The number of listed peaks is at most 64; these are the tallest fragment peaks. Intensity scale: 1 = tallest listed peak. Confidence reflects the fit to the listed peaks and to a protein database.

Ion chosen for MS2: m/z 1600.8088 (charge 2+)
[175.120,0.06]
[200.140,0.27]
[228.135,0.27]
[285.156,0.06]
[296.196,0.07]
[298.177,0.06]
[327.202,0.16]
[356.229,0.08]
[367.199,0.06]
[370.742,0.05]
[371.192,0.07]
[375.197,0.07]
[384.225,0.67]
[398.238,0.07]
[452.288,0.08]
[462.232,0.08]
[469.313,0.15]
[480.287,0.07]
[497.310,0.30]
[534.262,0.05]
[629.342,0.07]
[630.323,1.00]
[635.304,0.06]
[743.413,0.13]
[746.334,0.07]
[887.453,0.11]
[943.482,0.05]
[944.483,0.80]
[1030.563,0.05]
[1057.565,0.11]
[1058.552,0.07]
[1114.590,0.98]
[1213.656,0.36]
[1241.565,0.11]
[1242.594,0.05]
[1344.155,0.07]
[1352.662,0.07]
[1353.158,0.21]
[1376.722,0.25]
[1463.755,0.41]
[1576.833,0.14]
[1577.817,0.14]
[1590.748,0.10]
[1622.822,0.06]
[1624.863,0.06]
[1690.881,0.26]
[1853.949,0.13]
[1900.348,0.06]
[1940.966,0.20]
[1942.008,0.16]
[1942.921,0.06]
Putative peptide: NIVGIPTTAYTESYNLSYVGIGGSIPASAQ[Deamidated]R (good, 95%)
Formula: C142H222N36O48; Precursor error: -0.2 ppm; Share of listed intensity explained: 85%; Backbone bonds with an ion: 21 of 30; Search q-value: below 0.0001; Source protein: Heme-binding protein A (hbpA, A0A0D8FTQ9); Protein's organism: Ferrimicrobium acidiphilum; Measured neutral mass: 3199.603 Da; Residues whose order the peaks leave open: N1-I2, P6-Y10, T11-E12, G23-S24, P26-A27, A29-Q30
Peak identities: 175.120 y1, 200.140 a2, 228.135 b2, 285.156 internal-GIGG, 298.177 internal-SIP, 327.202 b3, 356.229 a4, 367.199 b4-NH3, 371.192 internal-PTTA, 375.197 y3, 384.225 b4, 462.232 y4, 469.313 a5, 480.287 b5-NH3, 497.310 b5, 630.323 y6, 635.304 internal-PTTAYT, 743.413 y7, 887.453 y9, 944.483 y10, 1030.563 b10, 1057.565 y11, 1114.590 y12, 1213.656 y13, 1344.155 y26-NH3++, 1352.662 y26++, 1353.158 y26++ iso1, 1376.722 y14, 1463.755 y15, 1576.833 y16, 1690.881 y17, 1853.949 y18, 1940.966 y19

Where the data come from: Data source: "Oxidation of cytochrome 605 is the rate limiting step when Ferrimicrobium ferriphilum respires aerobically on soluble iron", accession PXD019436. Sample source (organism): Ferrimicrobium acidiphilum DSM 19497. Sample conditions: strain: DSM 19497; material: cells. Enzymatic digestion was performed using trypsin. The instrument in this experiment was Orbitrap Fusion; ions were fragmented by HCD.